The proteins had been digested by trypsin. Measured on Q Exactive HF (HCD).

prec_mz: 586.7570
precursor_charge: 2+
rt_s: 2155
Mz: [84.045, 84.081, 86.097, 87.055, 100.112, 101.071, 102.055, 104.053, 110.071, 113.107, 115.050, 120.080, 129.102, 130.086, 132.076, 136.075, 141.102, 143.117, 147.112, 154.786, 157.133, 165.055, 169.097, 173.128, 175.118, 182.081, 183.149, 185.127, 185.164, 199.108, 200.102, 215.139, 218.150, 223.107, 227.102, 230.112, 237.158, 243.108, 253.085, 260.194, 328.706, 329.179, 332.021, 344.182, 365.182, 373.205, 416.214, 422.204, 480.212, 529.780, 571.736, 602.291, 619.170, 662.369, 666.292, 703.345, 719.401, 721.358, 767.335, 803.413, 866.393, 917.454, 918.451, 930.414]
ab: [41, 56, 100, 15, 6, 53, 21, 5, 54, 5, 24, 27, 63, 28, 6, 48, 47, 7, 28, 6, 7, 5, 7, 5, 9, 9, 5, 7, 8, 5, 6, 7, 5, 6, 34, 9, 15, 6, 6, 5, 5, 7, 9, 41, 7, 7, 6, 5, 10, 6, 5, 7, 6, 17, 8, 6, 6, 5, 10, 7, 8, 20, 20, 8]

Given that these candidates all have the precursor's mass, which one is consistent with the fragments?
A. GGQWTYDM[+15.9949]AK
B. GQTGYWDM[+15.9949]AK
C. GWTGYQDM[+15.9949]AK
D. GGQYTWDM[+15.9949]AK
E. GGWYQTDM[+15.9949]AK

Select D (GGQYTWDM[+15.9949]AK).

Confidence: 99%
Peaks accounted for:
  84.045 immonium Q-17
  84.081 immonium K-17
  87.055 a2
  101.071 immonium Q
  104.053 immonium M
  115.050 b2
  129.102 y1-18
  130.086 y1-17
  136.075 immonium Y
  147.112 y1
  218.150 y2
  243.108 b3
  365.182 y3
  416.214 y4-64
  480.212 y4
  602.291 y5-64
  666.292 y5
  703.345 y6-64
  767.335 y6
  930.414 y7